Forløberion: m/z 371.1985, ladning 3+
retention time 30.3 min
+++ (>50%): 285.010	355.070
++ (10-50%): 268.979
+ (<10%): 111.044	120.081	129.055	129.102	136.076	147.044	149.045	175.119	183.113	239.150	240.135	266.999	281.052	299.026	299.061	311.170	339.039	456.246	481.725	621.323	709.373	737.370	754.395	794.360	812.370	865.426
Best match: YQKAPTKEF [weak]
Neutral mass: 1110.574 Da
Ion assignments: 621.323 is y5 | 311.170 is y5^2 | 120.081 is imm F | 136.076 is imm Y

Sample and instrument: Source species: Homo sapiens. Experimental condition: material: primary tumor tissue (colon); clinical group: colorectal adenocarcinoma; extract: HLA class I peptides (W6/32 immunoprecipitation). Enzyme: none (no digestion step). Which instrument? Orbitrap Ascend.